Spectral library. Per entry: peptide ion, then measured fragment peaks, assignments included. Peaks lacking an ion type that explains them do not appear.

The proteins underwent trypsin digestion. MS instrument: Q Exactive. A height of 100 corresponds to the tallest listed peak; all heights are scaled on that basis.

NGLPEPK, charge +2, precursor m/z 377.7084
<peaks>
70.066=31 "immonium P"
84.045=6 "immonium E-H2O"
84.082=25 "immonium K-NH3"
86.097=100 "immonium L/I"
87.056=25 "a1+"
129.103=27 "y1-H2O+"
130.087=7 "y1-NH3+"
144.078=6 "a2+"
147.113=13 "y1+"
172.072=34 "b2+"
226.155=9 "y2-H2O+"
227.104=7 "internal-PE"
235.636=16 "y4++"
244.167=88 "y2+"
268.132=6 "b3-NH3+"
285.157=16 "b3+"
355.201=4 "y3-H2O+"
470.263=59 "y4+"
</peaks>
Probability: 90%

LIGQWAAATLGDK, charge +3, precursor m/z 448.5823
<peaks>
101.072=9 "immonium Q"
115.087=12 "internal-AA-CO"
129.103=26 "y1-H2O+"
130.087=10 "y1-NH3+"
143.082=11 "internal-AA"
147.114=28 "y1+"
159.093=42 "immonium W"
186.088=31 "internal-GQ"
187.145=16 "internal-TL-CO"
199.182=100 "a2+"
215.140=9 "internal-TL"
227.176=33 "b2+"
230.130=6 "internal-WA-CO"
244.130=13 "y2-H2O+"
258.124=7 "internal-WA"
262.141=17 "y2+"
299.173=12 "internal-IGQ"
319.163=66 "y3+"
372.166=13 "internal-GQW"
412.256=11 "b4+"
432.248=48 "y4+"
443.205=7 "internal-GQWA"
485.252=9 "internal-IGQW"
533.296=51 "y5+"
570.341=9 "a5+"
586.324=12 "y6-H2O+"
598.338=22 "b5+"
604.334=59 "y6+"
657.358=16 "y7-H2O+"
669.379=13 "b6+"
675.371=98 "y7+"
728.397=8 "y8-H2O+"
746.407=23 "y8+"
932.491=13 "y9+"
</peaks>
Probability: 99%